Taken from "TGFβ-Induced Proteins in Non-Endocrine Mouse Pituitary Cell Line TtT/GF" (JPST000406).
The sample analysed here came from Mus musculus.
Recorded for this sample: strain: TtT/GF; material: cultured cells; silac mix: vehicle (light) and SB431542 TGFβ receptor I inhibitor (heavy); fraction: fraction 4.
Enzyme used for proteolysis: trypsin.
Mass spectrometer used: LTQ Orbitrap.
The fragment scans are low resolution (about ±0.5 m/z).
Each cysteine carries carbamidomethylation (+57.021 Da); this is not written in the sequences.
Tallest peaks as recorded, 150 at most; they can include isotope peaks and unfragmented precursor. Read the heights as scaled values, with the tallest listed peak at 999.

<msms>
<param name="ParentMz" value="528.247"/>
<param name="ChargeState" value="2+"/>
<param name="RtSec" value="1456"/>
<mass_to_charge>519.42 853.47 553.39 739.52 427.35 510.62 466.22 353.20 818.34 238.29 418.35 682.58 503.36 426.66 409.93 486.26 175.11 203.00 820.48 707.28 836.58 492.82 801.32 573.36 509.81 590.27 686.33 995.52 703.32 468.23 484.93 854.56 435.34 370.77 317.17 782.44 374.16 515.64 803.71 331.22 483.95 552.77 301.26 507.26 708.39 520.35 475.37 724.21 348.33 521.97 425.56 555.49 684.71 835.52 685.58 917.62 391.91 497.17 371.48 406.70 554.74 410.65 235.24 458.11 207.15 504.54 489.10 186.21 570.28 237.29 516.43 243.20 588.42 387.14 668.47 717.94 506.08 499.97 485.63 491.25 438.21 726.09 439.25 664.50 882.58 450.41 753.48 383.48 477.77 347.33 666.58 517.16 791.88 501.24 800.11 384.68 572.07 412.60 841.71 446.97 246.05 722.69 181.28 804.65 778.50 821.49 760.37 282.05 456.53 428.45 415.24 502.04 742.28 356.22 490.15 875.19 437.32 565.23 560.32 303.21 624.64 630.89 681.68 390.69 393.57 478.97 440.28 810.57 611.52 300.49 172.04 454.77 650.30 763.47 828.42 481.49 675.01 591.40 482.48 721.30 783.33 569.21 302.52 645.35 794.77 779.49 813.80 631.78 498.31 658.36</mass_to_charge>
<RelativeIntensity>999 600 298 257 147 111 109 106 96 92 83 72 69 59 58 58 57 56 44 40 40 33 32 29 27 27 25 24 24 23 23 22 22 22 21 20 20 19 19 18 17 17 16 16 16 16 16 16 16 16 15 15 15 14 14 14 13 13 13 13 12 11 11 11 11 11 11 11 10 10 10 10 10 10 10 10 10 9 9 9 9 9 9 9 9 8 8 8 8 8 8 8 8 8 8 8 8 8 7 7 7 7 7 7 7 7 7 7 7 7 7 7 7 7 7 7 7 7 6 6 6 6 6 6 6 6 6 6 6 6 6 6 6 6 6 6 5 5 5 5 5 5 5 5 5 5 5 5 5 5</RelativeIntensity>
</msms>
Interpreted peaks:
| m/z | ion |
|---|---|
| 238.29 | y2+ +GR[Label:13C(6)] |
| 353.20 | y3+ +D |
| 466.22 | y4+ +L |
| 553.39 | y5+ +S |
| 682.58 | y6+ +E |
| 739.52 | y7+ +G |
| 853.47 | y8+ +N |
| 427.35 | y8++ |
| 492.82 | y9++ +M |
| 203.00 | b2+ +AM |
| 317.17 | b3+ +N |
| 503.36 | b5+ +GE |
| 590.27 | b6+ +S |
| 703.32 | b7+ +L |
| 818.34 | b8+ +D |
| 836.58 | y8-NH3+ |
| 418.35 | y8-H2O++ |
| 486.26 | b5-NH3+ |
| 573.36 | b6-NH3+ |
| 686.33 | b7-NH3+ |
| 801.32 | b8-NH3+ |
| 175.11 | a2+ |
| 519.42 | precursor-H2O++ |
| 504.54 | b5+ iso1 |
| 591.40 | b6+ iso1 |
| 854.56 | y8+ iso1 |
Candidate: AMNGESLDGR[Label:13C(6)] 99%
Modified residues: a heavy SILAC label on R10
Calculated mass: 1054.4809 Da
Intensity explained: 69%
Bonds covered: 8 of 9
Protein match: RNA-binding protein 3 (Rbm3, O89086)
Location: 66-75
Precursor neutral mass: 1054.479 Da
Residues the ladder does not order: G9-R10